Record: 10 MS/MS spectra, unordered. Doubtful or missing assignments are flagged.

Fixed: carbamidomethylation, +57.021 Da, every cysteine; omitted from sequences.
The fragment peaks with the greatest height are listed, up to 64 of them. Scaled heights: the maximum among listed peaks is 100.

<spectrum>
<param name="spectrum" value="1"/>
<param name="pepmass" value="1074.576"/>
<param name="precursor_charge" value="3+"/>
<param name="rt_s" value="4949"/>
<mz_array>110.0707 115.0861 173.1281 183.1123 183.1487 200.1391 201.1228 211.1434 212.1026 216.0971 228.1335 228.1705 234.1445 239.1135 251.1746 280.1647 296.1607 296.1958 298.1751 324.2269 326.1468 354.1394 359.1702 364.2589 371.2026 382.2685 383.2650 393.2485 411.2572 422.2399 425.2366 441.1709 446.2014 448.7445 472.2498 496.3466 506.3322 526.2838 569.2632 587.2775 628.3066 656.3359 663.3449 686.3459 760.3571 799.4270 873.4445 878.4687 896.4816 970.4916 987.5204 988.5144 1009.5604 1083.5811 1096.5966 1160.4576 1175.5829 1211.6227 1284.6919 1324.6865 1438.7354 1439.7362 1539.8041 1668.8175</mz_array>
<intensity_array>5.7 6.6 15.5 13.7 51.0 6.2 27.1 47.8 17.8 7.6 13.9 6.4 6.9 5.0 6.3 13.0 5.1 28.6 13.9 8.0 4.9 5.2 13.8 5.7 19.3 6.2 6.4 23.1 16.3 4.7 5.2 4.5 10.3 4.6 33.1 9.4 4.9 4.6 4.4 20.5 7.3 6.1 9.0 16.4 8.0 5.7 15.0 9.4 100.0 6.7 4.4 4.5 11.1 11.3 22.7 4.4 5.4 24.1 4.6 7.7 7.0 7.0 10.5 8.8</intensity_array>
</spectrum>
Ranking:
#1 ISLPLPNFSSLN(deam)LRETNLDSLPLVDTHSK - 50%
#2 ISLPLPNFSSLNLRETN(deam)LDSLPLVDTHSK - 30%
#3 ISLPLPN(deam)FSSLNLRETNLDSLPLVDTHSK - 15%
Neutral mass: 3220.706 Da
Labelled peaks under the best match:
y2	234.1445
y3	371.2026
y4	472.2498
y5	587.2775
y6	686.3459
y7	799.4270
y8	896.4816
y8^2+	448.7445
y9	1009.5604
y10	1096.5966
y11	1211.6227
y13	1438.7354
y14	1539.8041
y19^2+	1083.5811
b2	201.1228
b4	411.2572
b12	1284.6919
y5-18	569.2632
y8-18	878.4687
b2-18	183.1123
b3-18	296.1958
b4-18	393.2485
b5-18	506.3322
a2	173.1281
a4	383.2650
internal-LP-28	183.1487
internal-NL-28	200.1391
internal-LP	211.1434
internal-PN	212.1026
internal-TN	216.0971
internal-NL	228.1335
internal-TH	239.1135
internal-SLP-18	280.1647
internal-SLP	298.1751
internal-LPL	324.2269
internal-THS	326.1468
internal-DTH	354.1394
internal-PNF	359.1702
internal-PLPN	422.2399
internal-PLVD	425.2366
internal-DTHS	441.1709
internal-PNFS	446.2014
internal-PLVDT	526.2838
internal-PLPNFS	656.3359
internal-PLVDTH	663.3449
Imm-H	110.0707
y13 13C	1439.7362

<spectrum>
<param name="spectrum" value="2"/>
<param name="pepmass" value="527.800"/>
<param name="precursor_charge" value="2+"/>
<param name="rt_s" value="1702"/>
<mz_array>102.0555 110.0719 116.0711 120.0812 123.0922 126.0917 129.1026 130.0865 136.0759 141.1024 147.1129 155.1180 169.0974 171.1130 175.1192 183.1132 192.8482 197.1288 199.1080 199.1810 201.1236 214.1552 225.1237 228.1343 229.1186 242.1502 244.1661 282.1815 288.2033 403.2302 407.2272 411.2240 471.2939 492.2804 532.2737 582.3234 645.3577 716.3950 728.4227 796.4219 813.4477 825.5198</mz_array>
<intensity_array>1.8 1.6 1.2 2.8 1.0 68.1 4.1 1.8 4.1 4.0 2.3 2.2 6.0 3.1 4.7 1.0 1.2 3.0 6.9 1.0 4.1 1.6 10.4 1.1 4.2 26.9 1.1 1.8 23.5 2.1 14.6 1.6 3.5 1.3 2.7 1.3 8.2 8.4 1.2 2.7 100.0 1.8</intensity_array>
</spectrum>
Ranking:
#1 (ac)-AKPALEDLR - 98%
Chemical formula: C46H79N13O15
Explained intensity: 66%
Neutral mass: 1053.585 Da
Residues the ladder does not order: A1-K2
Labelled peaks:
y1	175.1192
y2	288.2033
y3	403.2302
y4	532.2737
y5	645.3577
y6	716.3950
y7	813.4477
y7^2+	407.2272
b2	242.1502
y7-17	796.4219
b2-17	225.1237
a2	214.1552
internal-PA-28	141.1024
internal-PA	169.0974
internal-DL-28	201.1236
internal-DL	229.1186
internal-PAL	282.1815
internal-PALE	411.2240
Imm-E	102.0555

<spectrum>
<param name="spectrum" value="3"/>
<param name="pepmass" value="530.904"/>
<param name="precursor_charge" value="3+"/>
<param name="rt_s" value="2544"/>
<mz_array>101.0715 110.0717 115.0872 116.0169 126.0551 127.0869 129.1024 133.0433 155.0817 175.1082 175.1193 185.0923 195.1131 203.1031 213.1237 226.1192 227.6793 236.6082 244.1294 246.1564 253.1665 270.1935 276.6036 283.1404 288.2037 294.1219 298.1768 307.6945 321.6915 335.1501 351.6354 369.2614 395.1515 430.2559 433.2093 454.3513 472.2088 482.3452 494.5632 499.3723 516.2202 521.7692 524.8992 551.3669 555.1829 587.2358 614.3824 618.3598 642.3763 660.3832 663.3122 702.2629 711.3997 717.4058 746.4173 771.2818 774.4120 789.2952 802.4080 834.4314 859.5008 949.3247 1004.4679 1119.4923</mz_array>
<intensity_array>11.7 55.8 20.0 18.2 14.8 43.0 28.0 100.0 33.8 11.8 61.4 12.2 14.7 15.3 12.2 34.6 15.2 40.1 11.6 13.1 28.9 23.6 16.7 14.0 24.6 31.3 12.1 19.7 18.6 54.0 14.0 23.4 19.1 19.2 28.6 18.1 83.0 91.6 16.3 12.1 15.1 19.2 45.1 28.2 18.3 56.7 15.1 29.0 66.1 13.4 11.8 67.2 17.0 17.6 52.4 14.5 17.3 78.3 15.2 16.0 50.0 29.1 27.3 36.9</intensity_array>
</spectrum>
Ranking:
#1 IRVLCCSDDHCR - 99%
Chemical formula: C61H103N23O21S3
Explained intensity: 63%
Neutral mass: 1589.690 Da
Residues the ladder does not order: I1-R2
Labelled peaks:
y1	175.1193
y2	335.1501
y3	472.2088
y3^2+	236.6082
y4	587.2358
y4^2+	294.1219
y5	702.2629
y5^2+	351.6354
y6	789.2952
y6^2+	395.1515
y7	949.3247
y8^2+	555.1829
b2	270.1935
b3	369.2614
b4	482.3452
b5	642.3763
b5^2+	321.6915
b6	802.4080
b8	1004.4679
b9	1119.4923
y6-18	771.2818
b2-17	253.1665
b2-17^2+	127.0869
a4	454.3513
a5	614.3824
a6	774.4120
precursor-18^3+	524.8992
Imm-H	110.0717
Imm-C(cam)	133.0433

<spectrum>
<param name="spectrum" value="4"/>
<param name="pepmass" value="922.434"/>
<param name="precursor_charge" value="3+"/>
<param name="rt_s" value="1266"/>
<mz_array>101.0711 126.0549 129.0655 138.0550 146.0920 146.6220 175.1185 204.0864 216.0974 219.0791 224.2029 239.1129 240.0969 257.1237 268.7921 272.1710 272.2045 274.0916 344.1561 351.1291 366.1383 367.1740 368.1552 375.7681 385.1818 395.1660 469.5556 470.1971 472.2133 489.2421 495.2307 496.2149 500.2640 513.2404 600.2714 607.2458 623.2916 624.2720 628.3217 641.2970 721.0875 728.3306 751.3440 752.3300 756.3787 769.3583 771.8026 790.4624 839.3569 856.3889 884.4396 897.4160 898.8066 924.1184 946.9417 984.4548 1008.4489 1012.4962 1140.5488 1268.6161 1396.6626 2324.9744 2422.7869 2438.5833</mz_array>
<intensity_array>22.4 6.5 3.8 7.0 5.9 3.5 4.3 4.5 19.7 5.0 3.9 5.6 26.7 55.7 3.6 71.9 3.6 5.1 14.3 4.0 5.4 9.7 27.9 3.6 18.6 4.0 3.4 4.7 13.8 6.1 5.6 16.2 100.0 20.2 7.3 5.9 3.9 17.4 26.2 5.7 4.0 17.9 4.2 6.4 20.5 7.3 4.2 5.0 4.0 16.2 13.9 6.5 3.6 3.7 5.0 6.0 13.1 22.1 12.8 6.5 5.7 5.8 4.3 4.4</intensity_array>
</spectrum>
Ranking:
#1 SQQQQQQQQQQQQQQQQQPMPR with an M+1 precursor - 65%
#2 SQQQQQQQQQ(deam)QQQQQQQQPMPR - 10%
#3 SQQQQQQQQQQ(deam)QQQQQQQPMPR - 5%
#4 SQQQQQQQQ(deam)QQQQQQQQQPMPR - 5%
Neutral mass: 2764.280 Da (M+1 peak)
Labelled peaks under the best match:
y1	175.1185
y2	272.1710
y4	500.2640
y5	628.3217
y6	756.3787
y7	884.4396
y8	1012.4962
y9	1140.5488
y10	1268.6161
y11	1396.6626
b2	216.0974
b3	344.1561
b4	472.2133
b5	600.2714
b6	728.3306
b7	856.3889
b8	984.4548
b7-17	839.3569
internal-QQ	257.1237
internal-QQQ	385.1818
internal-QQQQ	513.2404
Imm-Q	101.0711

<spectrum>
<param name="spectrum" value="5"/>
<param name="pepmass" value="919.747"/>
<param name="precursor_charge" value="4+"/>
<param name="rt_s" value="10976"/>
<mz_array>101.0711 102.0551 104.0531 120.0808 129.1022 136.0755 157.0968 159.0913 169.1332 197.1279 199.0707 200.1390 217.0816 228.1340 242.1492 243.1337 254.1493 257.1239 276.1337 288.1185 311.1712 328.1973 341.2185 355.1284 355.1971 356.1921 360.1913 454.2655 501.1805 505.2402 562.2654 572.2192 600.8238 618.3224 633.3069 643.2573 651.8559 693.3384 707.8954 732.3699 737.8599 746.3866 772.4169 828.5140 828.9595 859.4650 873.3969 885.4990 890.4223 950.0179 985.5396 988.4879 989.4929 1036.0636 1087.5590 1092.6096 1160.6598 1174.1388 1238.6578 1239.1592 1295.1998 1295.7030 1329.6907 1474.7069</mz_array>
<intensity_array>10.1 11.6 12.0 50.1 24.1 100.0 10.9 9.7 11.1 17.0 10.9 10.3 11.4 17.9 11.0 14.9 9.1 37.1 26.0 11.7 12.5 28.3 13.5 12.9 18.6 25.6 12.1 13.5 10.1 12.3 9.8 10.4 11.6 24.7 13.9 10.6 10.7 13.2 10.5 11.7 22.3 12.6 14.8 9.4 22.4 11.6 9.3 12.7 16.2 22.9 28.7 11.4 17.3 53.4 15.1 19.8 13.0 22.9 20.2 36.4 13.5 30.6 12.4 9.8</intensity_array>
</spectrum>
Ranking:
#1 VGAGAPVYMAAVLEYLTAEILELAGNAARDNKKTR - 90%
Chemical formula: C162H267N45O50S
Explained intensity: 62%
Neutral mass: 3674.959 Da
Residues the ladder does not order: V1-G2, G4-A5, P6-A11, L23-R35
Labelled peaks:
y13^2+	707.8954
y14^2+	772.4169
y15^2+	828.9595
y16^2+	885.4990
y17^2+	950.0179
y18^2+	985.5396
y19^2+	1036.0636
y20^2+	1092.6096
y21^2+	1174.1388
y22^2+	1238.6578
y23^2+	1295.1998
b2	157.0968
b3	228.1340
b5	356.1921
b11	988.4879
b12	1087.5590
b14	1329.6907
a2	129.1022
a3	200.1390
a5	328.1973
internal-PV-28	169.1332
internal-PV	197.1279
internal-AAV	242.1492
internal-LE	243.1337
internal-NAA	257.1239
internal-PVY	360.1913
internal-PVYMA	562.2654
internal-PVYMAA	633.3069
Imm-E	102.0551
Imm-M	104.0531
Imm-Y	136.0755
y22^2+ 13C	1239.1592
y23^2+ 13C	1295.7030

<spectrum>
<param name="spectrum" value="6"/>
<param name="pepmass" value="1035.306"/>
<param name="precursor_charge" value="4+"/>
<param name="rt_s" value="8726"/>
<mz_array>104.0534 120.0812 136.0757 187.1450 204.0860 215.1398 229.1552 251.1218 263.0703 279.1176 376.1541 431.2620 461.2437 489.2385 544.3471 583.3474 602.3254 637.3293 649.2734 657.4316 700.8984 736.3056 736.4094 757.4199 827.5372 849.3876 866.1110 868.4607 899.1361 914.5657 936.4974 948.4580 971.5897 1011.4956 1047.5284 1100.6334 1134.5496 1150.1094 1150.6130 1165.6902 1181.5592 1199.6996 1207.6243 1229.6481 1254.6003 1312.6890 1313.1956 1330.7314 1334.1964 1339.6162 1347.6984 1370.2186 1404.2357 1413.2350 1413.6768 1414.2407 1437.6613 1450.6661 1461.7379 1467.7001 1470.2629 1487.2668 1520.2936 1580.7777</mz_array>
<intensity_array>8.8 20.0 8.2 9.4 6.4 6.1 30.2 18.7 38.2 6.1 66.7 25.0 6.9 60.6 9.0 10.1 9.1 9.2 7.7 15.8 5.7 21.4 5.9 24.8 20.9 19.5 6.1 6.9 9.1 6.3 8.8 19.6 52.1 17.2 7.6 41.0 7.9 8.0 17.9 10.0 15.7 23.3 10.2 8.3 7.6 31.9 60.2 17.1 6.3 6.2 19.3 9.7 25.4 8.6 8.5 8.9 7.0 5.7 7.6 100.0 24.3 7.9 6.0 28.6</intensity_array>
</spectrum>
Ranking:
#1 VRKPVNVQMLFSNPLDEPVRDCVLMVEGSGLLLGNLK with an M+1 precursor - 90%
Chemical formula: C182H306N50O53S3
Explained intensity: 42%
Neutral mass: 4137.195 Da (M+1 peak)
Residues the ladder does not order: V1-L10, S12-N13, P14-L15, E17-V23, G30-L31, G34-K37
Labelled peaks:
y4	431.2620
y5	544.3471
y6	657.4316
y8	827.5372
y9	914.5657
y10	971.5897
y11	1100.6334
y12	1199.6996
y13	1330.7314
y21^2+	1150.1094
y22^2+	1207.6243
y24^2+	1312.6890
y26^2+	1413.2350
b10	1165.6902
b10^2+	583.3474
b13^2+	757.4199
b23^2+	1347.6984
b24^2+	1404.2357
b24^3+	936.4974
Imm-M	104.0534
Imm-F	120.0812
y21^2+ 13C	1150.6130
y24^2+ 13C	1313.1956

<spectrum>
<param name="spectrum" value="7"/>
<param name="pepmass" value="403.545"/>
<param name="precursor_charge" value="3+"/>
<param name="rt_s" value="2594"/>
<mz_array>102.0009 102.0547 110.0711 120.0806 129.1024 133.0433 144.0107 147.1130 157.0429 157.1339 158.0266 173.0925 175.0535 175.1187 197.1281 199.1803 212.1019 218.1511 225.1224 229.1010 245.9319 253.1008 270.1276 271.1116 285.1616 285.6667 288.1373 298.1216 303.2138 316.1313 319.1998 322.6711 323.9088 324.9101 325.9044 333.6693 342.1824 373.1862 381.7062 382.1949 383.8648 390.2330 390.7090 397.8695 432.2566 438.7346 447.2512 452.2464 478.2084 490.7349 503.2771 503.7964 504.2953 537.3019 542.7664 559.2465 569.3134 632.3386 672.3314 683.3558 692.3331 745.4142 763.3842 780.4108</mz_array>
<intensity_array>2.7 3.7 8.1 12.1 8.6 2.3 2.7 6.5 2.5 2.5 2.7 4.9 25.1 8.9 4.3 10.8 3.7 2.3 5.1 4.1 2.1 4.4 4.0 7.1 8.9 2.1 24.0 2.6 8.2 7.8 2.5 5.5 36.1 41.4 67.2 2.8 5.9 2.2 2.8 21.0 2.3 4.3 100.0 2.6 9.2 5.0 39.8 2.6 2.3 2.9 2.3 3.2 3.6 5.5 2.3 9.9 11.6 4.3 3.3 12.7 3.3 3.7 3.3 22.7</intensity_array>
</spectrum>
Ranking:
#1 (ac)-CIIPNHEKR - 99%
Chemical formula: C51H85N17O15S
Explained intensity: 54%
Neutral mass: 1207.613 Da
Residues the ladder does not order: none
Labelled peaks:
y1	175.1187
y2	303.2138
y3	432.2566
y4	569.3134
y4^2+	285.1616
y5	683.3558
y5^2+	342.1824
y6	780.4108
y6^2+	390.7090
y7^2+	447.2512
y8^2+	503.7964
b2	316.1313
y5-17^2+	333.6693
y6-17	763.3842
y6-18^2+	381.7062
y6-17^2+	382.1949
y7-17^2+	438.7346
b2-18	298.1216
a1	175.0535
a2	288.1373
precursor-17^3+	397.8695
internal-PN	212.1019
Imm-E	102.0547
Imm-H	110.0711
Imm-C(cam)	133.0433
y8^2+ 13C	504.2953

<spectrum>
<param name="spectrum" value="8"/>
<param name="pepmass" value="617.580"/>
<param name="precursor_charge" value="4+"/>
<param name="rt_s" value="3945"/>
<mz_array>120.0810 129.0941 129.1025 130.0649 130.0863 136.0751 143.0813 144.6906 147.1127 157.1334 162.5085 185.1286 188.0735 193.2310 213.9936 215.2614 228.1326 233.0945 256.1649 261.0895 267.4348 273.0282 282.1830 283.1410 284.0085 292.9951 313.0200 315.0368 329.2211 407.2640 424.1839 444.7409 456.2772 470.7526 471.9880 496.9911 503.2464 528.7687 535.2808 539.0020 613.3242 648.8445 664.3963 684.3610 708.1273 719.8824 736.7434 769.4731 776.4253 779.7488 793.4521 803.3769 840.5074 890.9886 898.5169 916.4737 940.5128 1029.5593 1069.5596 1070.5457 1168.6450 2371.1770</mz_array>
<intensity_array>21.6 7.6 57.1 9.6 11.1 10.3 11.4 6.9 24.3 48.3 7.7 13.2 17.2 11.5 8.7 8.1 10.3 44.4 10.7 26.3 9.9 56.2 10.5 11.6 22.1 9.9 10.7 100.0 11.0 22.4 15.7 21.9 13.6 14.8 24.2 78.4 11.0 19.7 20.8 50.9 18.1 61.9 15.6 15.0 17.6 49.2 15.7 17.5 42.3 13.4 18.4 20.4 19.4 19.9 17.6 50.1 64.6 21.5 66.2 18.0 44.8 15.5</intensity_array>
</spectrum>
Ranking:
#1 MESIRWLLAAAGVEFEEKFIK - 99%
Chemical formula: C115H179N27O31S
Explained intensity: 53%
Neutral mass: 2466.291 Da
Residues the ladder does not order: M1-E2, S3-W6, E17-K18, F19-I20
Labelled peaks:
y1	147.1127
y3	407.2640
y5	664.3963
y6	793.4521
y7	940.5128
y7^2+	470.7526
y8	1069.5596
y8^2+	535.2808
y9	1168.6450
y10^2+	613.3242
y11^2+	648.8445
y12^2+	684.3610
y13^2+	719.8824
y14^2+	776.4253
b2	261.0895
b6	803.3769
b7	916.4737
b8	1029.5593
y1-18	129.1025
y1-17	130.0863
a2	233.0945
internal-AA	143.0813
internal-LA-28	157.1334
internal-LA	185.1286
internal-AGV	228.1326
internal-LAA	256.1649
Imm-F	120.0810

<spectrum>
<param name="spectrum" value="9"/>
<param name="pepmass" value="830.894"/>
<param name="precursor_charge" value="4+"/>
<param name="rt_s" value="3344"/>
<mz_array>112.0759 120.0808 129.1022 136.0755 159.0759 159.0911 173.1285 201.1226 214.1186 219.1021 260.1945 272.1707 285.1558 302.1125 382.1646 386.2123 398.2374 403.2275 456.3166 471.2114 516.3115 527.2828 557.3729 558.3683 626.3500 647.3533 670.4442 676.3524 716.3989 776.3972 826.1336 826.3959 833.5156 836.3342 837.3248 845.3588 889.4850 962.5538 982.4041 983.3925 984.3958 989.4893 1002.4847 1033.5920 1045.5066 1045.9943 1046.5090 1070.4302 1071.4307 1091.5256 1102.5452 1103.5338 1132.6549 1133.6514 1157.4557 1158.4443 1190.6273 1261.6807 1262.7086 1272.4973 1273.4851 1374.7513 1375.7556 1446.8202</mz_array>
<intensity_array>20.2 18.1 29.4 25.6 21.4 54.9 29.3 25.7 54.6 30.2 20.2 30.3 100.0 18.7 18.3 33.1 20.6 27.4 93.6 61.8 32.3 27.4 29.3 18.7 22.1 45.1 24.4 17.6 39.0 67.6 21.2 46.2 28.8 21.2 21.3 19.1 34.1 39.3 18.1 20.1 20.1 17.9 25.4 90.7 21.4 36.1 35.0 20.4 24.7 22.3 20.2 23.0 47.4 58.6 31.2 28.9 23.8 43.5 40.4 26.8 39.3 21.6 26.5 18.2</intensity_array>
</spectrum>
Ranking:
#1 DAGDKDKEQELSEEDKQLQDELEMLVER with an M+1 precursor - 90%
Chemical formula: C136H223N37O57S
Explained intensity: 19%
Neutral mass: 3319.547 Da (M+1 peak)
Residues the ladder does not order: D1-E10, E13-D15, K16-E21, V26-R28
Labelled peaks:
y3	403.2275
y4	516.3115
y5	647.3533
y6	776.3972
y7	889.4850
y16^2+	1002.4847
y17^2+	1045.9943
y18^2+	1102.5452
b15^2+	845.3588
a2	159.0759
precursor-18^4+	826.1336
precursor-17^4+	826.3959

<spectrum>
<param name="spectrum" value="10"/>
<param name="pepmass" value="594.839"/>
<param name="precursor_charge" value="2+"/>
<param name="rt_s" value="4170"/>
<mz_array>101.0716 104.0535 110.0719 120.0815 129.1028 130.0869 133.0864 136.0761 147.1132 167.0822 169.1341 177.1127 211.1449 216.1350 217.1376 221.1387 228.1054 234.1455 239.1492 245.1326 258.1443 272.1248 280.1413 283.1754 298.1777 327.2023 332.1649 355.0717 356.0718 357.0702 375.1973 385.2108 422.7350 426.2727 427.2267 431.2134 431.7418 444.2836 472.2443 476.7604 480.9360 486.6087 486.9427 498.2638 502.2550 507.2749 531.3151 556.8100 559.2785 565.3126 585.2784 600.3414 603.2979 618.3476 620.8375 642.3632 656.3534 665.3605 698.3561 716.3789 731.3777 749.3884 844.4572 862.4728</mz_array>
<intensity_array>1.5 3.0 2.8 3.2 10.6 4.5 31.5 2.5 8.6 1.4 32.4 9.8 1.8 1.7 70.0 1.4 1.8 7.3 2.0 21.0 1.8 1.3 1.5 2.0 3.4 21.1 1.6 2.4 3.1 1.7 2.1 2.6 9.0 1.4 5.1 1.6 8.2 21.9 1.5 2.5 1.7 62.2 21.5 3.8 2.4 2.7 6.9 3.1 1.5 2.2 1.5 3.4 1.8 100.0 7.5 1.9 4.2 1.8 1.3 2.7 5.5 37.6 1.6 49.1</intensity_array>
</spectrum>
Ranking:
#1 (ac)-RKIMSSPLSK - 90%
Chemical formula: C51H93N15O15S
Explained intensity: 60%
Neutral mass: 1187.663 Da
Residues the ladder does not order: R1-K2, P7-L8
Labelled peaks:
y1	147.1132
y2	234.1455
y4	444.2836
y5	531.3151
y6	618.3476
y7	749.3884
y7^2+	375.1973
y8	862.4728
y8^2+	431.7418
y1-18	129.1028
y1-17	130.0869
y2-18	216.1350
y4-18	426.2727
y6-18	600.3414
y7-18	731.3777
y8-18	844.4572
y8-18^2+	422.7350
internal-PL	211.1449
internal-IM-28	217.1376
internal-IM	245.1326
internal-SSP	272.1248
internal-SPL	298.1777
internal-IMS	332.1649
internal-SSPL	385.2108
Imm-M	104.0535

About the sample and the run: Sample source (organism): Homo sapiens. Digestion: trypsin. Fragmented using HCD.